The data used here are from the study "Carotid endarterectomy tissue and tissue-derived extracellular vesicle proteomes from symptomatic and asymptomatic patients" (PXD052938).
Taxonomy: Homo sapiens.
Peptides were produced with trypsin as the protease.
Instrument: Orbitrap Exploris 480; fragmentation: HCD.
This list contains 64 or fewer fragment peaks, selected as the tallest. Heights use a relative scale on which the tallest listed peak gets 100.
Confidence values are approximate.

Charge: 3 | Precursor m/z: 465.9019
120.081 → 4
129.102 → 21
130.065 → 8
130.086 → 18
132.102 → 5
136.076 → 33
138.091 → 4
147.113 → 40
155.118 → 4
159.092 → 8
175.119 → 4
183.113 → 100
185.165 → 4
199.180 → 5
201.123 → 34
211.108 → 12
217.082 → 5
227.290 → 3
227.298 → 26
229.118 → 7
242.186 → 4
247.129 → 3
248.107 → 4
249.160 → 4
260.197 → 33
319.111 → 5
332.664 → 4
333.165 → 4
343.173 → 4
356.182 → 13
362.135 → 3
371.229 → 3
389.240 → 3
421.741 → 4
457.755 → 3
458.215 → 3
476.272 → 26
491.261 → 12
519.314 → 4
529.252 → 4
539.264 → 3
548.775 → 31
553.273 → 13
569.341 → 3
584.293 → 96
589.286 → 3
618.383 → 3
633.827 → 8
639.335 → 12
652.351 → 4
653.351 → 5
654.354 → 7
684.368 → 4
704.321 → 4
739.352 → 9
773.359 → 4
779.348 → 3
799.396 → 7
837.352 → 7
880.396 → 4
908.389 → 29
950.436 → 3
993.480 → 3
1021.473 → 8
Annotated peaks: y1 +K = 147.113, y2 +I = 260.197, y3 +E = 389.240, y4 +S = 476.272, y5 +Y = 639.335, y7++ +RW = 491.261, y8++ +D = 548.775, y9++ +A = 584.293, y10++ +V = 633.827, b2 +EV = 229.118, y1-H2O = 129.102, y1-NH3 = 130.086, y2-H2O = 242.186, y3-H2O = 371.229, b2-H2O = 211.108, b5-H2O = 553.273, b6-H2O = 739.352, a2 = 201.123, int. SE = 217.082, int. ADR = 343.173, int. DRW = 458.215, int. ADRW = 529.252, imm. Y = 136.076, imm. W = 159.092
Proposed sequence: EVADRWYSEIK
Chance of being right: 99%
Lower-ranked matches: nothing close
Formula: C63H94N16O20
Monoisotopic mass: 1394.6830 Da
Precursor error: +0.6 ppm
Cleavages seen: 9 of 10
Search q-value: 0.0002
Measured neutral mass: 1394.684 Da